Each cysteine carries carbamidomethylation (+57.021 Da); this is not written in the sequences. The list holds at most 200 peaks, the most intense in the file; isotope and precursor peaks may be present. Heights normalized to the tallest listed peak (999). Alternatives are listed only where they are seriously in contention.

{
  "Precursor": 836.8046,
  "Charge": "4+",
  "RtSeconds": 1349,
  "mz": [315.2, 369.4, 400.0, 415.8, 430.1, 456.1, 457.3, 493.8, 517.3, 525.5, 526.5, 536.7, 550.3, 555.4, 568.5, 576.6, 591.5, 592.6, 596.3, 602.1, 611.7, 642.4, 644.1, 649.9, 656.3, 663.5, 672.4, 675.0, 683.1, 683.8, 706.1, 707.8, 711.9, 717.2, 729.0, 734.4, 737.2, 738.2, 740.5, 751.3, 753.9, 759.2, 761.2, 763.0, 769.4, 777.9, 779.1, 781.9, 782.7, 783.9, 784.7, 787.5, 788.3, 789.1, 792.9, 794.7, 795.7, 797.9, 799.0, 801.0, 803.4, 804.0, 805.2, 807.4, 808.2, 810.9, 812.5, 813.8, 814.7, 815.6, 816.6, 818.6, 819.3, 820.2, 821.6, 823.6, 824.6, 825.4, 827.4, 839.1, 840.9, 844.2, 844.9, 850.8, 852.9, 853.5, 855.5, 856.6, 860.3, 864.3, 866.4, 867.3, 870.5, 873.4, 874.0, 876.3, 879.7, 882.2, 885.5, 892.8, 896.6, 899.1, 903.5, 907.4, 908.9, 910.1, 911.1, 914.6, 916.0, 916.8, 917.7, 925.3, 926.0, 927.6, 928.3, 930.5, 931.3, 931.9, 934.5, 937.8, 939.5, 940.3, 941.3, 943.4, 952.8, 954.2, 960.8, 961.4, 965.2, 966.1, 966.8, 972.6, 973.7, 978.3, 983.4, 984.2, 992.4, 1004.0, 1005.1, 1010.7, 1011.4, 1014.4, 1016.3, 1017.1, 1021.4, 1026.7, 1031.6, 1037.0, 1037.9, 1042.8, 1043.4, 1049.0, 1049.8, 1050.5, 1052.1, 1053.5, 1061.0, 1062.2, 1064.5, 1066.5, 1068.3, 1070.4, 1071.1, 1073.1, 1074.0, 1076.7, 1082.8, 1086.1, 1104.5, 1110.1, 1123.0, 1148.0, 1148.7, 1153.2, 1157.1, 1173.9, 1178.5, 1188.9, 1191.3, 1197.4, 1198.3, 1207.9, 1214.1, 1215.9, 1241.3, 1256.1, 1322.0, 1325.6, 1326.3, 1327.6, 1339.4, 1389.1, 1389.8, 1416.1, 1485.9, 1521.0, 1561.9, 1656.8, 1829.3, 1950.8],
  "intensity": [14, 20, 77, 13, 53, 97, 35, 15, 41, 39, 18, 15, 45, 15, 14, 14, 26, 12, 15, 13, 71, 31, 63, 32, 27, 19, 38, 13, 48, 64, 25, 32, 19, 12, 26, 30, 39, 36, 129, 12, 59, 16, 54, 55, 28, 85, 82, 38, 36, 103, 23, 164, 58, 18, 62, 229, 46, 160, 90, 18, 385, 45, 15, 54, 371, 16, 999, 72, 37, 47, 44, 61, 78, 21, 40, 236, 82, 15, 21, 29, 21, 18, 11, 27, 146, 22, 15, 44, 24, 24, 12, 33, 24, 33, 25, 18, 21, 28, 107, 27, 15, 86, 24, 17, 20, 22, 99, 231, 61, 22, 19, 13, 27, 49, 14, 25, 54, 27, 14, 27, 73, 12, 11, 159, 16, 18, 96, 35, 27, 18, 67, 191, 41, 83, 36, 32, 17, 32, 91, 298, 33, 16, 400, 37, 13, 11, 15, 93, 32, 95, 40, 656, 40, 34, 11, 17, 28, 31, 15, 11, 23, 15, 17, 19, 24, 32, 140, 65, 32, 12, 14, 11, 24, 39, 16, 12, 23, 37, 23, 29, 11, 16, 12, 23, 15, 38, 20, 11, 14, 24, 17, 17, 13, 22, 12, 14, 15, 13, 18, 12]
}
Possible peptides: unassigned

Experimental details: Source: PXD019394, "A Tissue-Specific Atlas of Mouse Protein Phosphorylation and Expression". Sample: Mus musculus. Sample details: run type: fraction series; material: testis; extract: phosphopeptides, SCX-IMAC enrichment; fraction: 10. The proteins underwent trypsin digestion. Instrument: LTQ Orbitrap; fragmentation: CID. Fragment tolerance: 0.5 m/z.